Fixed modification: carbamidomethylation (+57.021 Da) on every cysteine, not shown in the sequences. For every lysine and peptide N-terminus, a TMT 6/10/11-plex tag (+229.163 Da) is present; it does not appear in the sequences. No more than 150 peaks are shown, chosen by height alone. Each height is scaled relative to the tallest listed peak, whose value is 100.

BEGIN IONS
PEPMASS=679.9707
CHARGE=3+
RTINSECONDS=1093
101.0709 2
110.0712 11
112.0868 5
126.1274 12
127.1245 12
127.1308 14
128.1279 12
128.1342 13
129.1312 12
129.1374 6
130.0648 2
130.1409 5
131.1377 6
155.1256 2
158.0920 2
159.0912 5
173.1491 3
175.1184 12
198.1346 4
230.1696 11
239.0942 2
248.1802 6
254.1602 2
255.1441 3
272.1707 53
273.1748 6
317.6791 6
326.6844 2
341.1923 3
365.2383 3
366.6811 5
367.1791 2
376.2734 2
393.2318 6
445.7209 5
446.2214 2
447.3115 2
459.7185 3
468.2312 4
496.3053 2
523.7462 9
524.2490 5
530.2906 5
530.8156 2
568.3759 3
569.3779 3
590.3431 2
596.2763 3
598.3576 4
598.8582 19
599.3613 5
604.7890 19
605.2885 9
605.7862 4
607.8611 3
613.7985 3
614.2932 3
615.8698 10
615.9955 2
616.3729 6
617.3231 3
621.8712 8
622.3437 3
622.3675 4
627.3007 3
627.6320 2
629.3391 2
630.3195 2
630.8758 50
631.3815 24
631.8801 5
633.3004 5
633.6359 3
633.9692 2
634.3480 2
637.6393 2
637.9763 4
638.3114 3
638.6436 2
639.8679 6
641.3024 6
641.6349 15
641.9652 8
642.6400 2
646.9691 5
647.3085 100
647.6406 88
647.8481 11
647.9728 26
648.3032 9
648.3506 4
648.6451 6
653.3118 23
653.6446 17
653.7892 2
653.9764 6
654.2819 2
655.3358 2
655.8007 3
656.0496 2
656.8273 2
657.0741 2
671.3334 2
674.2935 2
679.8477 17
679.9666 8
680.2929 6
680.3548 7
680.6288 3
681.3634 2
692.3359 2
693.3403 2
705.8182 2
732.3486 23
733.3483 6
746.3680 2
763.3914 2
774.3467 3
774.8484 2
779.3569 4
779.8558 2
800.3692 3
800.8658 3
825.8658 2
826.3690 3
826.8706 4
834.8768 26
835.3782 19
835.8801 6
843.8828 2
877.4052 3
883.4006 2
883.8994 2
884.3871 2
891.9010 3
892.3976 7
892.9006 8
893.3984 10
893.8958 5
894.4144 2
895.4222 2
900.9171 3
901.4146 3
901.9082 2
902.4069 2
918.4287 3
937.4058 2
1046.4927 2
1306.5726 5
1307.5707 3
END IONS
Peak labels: 101.07 Q immonium, 110.07 H immonium, 112.09 R-NH3 immonium, 126.13 tag reporter, 127.12 tag reporter, 127.13 tag reporter, 128.13 tag reporter, 128.13 tag reporter, 129.13 tag reporter, 129.14 tag reporter, 130.14 tag reporter, 131.14 tag reporter, 158.09 y1-NH3+, 159.09 W immonium, 175.12 y1+, 230.17 whole tag, 254.16 y2-H2O+, 255.14 y2-NH3+, 272.17 y2+, 273.17 y2+ iso1, 317.68 y5-H3PO4++, 341.19 y3-H3PO4+, 365.24 a1+, 366.68 b4++, 367.18 b4++ iso1, 393.23 b1+, 459.72 b5++, 523.75 b6++, 524.25 b6++ iso1, 530.29 b2+, 604.79 y9-H3PO4++, 605.29 y9-H3PO4++ iso1, 605.79 y9-H3PO4++ iso2, 617.32 b3+, 634.35 y5-H3PO4+, 647.31 p-H3PO4+++, 647.64 p-H3PO4+++ iso1, 647.97 p-H3PO4+++ iso2, 648.30 p-H3PO4+++ iso3, 653.79 b8++, 674.29 p-NH3+++, 679.97 p+++, 705.82 y11-H3PO4++, 732.35 b4+, 733.35 b4+ iso1, 763.39 y6-H3PO4+, 774.35 y12-H3PO4++, 774.85 y12-H3PO4++ iso1, 800.37 b10++, 800.87 b10++ iso1, 834.88 b11-H3PO4++, 835.38 b11-H3PO4++ iso1, 835.88 b11-H3PO4++ iso2, 883.40 b12-H3PO4++, 883.90 b12-H3PO4++ iso1, 918.43 b5+, 1046.49 b6+, 1306.57 b8+, 1307.57 b8+ iso1
Candidates:
- YHSDWQMEHRS(+79.97)PR [99%]
PTMs: phosphorylation on S11; Monoisotopic mass: 2036.8879 Da; Precursor error: +1.1 ppm; Cleavages seen: 10 of 12; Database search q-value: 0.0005

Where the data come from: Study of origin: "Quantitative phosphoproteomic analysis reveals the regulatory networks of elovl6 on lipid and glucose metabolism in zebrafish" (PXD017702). The sample analysed here came from Danio rerio. Experimental condition: material: liver; extract: IMAC phosphopeptide enrichment; tmt mix: wild type and elovl6 knockout livers. The protease used was trypsin. The instrument was Q Exactive Plus, and the fragmentation method was HCD.